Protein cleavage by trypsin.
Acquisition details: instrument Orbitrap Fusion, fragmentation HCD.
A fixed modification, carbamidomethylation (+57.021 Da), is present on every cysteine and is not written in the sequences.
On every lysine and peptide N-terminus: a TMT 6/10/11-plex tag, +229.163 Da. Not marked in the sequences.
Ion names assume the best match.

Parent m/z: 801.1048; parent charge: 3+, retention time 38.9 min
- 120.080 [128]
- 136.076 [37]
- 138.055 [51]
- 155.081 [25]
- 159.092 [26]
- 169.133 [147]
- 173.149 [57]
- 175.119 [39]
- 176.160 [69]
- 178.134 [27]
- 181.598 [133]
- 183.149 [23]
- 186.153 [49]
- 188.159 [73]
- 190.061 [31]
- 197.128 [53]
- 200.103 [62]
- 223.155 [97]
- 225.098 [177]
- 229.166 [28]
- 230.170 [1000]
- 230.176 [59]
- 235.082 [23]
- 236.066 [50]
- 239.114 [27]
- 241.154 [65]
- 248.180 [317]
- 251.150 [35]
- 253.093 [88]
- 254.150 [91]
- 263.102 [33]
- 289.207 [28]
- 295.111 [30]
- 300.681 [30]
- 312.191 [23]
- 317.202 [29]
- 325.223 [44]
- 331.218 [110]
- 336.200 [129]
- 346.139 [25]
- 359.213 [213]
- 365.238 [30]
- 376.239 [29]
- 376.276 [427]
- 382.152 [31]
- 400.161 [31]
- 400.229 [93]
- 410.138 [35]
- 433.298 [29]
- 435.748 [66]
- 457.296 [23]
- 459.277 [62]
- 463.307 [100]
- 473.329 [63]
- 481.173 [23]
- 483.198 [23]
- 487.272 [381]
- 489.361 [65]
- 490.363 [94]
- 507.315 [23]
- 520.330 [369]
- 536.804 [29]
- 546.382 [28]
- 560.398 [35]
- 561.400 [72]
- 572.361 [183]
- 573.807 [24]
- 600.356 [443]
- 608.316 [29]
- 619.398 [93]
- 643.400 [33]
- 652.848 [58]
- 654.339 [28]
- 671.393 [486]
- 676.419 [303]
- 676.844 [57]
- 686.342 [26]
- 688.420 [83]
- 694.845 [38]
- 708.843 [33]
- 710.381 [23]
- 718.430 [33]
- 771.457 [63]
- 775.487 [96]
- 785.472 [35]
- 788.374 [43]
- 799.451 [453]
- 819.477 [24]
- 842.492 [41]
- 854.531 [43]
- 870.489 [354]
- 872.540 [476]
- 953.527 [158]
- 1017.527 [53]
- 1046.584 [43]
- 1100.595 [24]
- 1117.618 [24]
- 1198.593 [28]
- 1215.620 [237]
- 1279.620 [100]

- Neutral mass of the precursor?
  The value is 2400.293 Da, the product of (m/z − 1.00728) and 3.

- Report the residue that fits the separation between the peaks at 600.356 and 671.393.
  For a gap of 71.037, the match is alanine (A), with residue mass 71.037.

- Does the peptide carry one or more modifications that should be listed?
  Yes. Reportable: oxidation on M7.

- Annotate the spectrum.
  120.080 → imm(F)
169.133 → int(PV-28)
197.128 → int(PV)
200.103 → int(AQ)
223.155 → y(2)-18(2+)
225.098 → int(DH-28)
230.170 → whole tag
251.150 → int(HI)
253.093 → int(DH)
254.150 → int(PVG)
263.102 → int(FD)
295.111 → int(M(ox)F)
331.218 → a(1)
359.213 → b(1)
376.276 → y(1)
400.161 → int(FDH)
410.138 → int(M(ox)FD)
459.277 → a(2)
463.307 → y(2)
481.173 → int(AM(ox)FD)
487.272 → b(2)
520.330 → y(3)
572.361 → a(3)
600.356 → b(3)
619.398 → y(4)
643.400 → a(4)
671.393 → b(4)
676.419 → y(5)
708.843 → b(10)(2+)
771.457 → a(5)
775.487 → y(6)
799.451 → b(5)
842.492 → a(6)
854.531 → y(7)-18
870.489 → b(6)
872.540 → y(7)
953.527 → b(7)-64
1017.527 → b(7)
1100.595 → b(8)-64
1215.620 → b(9)-64
1279.620 → b(9)

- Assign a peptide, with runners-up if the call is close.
  EQLAQAM(ox)FDHIPVGVGSK (confidence 0.99)

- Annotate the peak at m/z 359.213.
  Assignment for m/z 359.213: b(1), i.e. the first residue (E), charge 1+.